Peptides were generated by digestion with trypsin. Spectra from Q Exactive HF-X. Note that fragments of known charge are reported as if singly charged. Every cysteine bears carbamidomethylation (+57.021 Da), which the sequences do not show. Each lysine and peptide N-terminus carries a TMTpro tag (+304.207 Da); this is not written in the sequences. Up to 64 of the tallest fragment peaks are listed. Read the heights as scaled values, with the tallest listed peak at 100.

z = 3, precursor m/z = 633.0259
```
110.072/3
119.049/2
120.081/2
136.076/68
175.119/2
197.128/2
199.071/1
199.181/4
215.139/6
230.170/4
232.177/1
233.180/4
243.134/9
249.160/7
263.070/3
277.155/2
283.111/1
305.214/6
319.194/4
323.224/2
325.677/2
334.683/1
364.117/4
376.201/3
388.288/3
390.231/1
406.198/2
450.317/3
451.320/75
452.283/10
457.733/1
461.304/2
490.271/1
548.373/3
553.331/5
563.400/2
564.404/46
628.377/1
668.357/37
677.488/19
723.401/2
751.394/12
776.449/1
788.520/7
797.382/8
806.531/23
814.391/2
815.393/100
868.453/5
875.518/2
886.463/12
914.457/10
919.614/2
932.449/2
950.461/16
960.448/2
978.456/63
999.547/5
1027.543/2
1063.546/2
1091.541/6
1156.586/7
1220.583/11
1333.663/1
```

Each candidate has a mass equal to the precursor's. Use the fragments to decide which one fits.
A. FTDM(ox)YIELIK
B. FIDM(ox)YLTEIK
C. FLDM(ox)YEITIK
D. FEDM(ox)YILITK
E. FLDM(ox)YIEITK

A, which is FTDM(ox)YIELIK.

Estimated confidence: firm
Identified fragments: y1 +K = 451.32, y2 +I = 564.40, y3 +L = 677.49, y4 +E = 806.53, y5 +I = 919.61, y9++ = 723.40, b1 +F = 452.28, b2 +T = 553.33, b3 +D = 668.36, b4 +M(ox) = 815.39, b5 +Y = 978.46, b6 +I = 1091.54, b7 +E = 1220.58, b8 +L = 1333.66, y4-H2O = 788.52, b4-CH4SO = 751.39, b4-H2O = 797.38, b5-CH4SO = 914.46, b5-H2O = 960.45, b6-CH4SO = 1027.54, b7-CH4SO = 1156.59, a5 = 950.46, a6 = 1063.55, internal IE-CO = 215.14, internal IE = 243.13, internal YI-CO = 249.16, internal DM(ox) = 263.07, internal YI = 277.16, internal TDM(ox) = 364.12, internal YIE = 406.20, imm F = 120.08, imm Y = 136.08, whole tag = 305.21